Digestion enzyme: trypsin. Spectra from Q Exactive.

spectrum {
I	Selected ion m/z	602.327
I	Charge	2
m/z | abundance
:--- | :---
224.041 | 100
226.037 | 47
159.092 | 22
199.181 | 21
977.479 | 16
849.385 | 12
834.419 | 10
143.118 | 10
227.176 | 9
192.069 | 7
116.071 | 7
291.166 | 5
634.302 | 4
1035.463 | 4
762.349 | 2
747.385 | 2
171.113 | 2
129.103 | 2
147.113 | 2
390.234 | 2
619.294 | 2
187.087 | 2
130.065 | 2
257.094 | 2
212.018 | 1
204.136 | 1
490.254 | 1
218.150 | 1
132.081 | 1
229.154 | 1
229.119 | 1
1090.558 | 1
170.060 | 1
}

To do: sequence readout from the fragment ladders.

From precursor m/z 602.327 and charge 2+, the neutral mass comes to 1202.639 Da.

y series from the C-terminal end, starting value H2O + H+ (19.018):
y1 147.113: +128.095 = K
y2 204.136: +57.023 = G
y3 291.166: +87.030 = S
y4 390.234: +99.068 = V
y6 634.302: +244.068 = a gap that fits D + E (order open)
y7 747.385: +113.083 = L/I
y8 834.419: +87.034 = S
y9 977.479: +143.060 = E(+14.02)
y10 1090.558: +113.079 = L/I
What is left from the last y ion to MH+: 113.09 = L/I

So far the sequence reads LLE(me)SL[244.068]VSGK, with masses in place of the unread parts. L = Leu or Ile.

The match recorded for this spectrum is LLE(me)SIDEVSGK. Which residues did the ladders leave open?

244.068 = DE (calculated 244.070)
Its calculated mass is 1202.639 Da, and the precursor gives 1202.639.

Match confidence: 0.90
Annotation: y1-H2O = 129.10; y1 = 147.11; a2 = 199.18; y2 = 204.14; b2 = 227.18; y3 = 291.17; y4 = 390.23; y6 = 634.30; y7 = 747.39; y8 = 834.42; y9 = 977.48; y10 = 1090.56